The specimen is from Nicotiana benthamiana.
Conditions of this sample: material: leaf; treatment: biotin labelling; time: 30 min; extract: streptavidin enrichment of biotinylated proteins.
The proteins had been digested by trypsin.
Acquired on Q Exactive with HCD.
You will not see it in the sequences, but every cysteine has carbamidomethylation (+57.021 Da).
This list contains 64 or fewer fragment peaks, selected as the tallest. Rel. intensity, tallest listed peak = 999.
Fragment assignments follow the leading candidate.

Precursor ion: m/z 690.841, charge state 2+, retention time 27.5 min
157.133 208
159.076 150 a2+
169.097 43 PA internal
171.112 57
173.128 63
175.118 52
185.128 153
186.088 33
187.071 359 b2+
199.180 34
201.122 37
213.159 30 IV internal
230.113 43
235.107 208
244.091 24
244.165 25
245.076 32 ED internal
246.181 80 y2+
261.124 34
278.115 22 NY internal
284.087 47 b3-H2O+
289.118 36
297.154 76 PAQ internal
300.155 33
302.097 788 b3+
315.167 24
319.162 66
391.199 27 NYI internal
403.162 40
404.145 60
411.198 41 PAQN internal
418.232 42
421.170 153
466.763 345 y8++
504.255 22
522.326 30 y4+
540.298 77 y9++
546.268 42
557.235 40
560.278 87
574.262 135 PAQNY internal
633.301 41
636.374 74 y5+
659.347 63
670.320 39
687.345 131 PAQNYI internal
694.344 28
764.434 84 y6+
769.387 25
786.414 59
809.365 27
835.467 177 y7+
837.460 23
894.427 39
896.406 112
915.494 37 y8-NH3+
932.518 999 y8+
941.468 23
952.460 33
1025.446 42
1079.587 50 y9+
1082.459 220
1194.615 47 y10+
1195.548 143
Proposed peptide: GEDFPAQNYIVK
Posterior probability: 0.99
Modified residues: none; Bond coverage: 8 of 11; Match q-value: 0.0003; Stretches of unproven order: G1-E2, Y9-I10, V11-K12